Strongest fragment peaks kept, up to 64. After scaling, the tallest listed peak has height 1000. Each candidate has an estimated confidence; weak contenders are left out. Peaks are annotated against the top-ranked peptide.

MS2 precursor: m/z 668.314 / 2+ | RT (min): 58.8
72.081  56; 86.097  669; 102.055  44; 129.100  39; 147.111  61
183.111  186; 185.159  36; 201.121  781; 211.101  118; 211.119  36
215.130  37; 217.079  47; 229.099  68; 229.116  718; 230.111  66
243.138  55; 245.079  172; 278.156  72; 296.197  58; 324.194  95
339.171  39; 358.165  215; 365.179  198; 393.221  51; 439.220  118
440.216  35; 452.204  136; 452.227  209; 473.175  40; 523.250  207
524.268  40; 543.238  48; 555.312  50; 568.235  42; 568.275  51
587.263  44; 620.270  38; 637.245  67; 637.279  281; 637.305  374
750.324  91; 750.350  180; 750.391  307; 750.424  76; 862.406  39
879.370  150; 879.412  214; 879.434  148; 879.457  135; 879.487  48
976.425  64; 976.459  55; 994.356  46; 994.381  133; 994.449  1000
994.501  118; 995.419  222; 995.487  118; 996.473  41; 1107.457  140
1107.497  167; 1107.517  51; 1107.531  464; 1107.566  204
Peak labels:
* 147.111 = y1 +K
* 278.156 = y2 +M
* 365.179 = y3 +S
* 452.227 = y4 +S
* 523.250 = y5 +A
* 637.305 = y6 +N
* 750.391 = y7 +L
* 879.434 = y8 +E
* 440.216 = y8^2
* 994.449 = y9 +D
* 1107.531 = y10 +I
* 229.116 = b2 +EV
* 129.100 = y1-18
* 620.270 = y6-17
* 862.406 = y8-17
* 976.425 = y9-18
* 211.101 = b2-18
* 324.194 = b3-18
* 439.220 = b4-18
* 568.275 = b5-18
* 102.055 = a1
* 201.121 = a2
* 217.079 = int. DE-28
* 243.138 = int. EL
* 245.079 = int. DE
* 358.165 = int. IDE
* 72.081 = imm(V)
* 86.097 = imm(L/I)
Call: EVIDELNASSMK (confidence 99%)
Modifications: none
Share of listed intensity explained: 65%
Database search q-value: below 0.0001

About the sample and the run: Recorded for this sample: organism: Lactobacillus reuteri; strain: ATCC 23272; material: cell pellet; time: 60 h growth; medium: MRS broth, anaerobic. The digest was prepared with trypsin. These spectra were measured on TripleTOF 5600.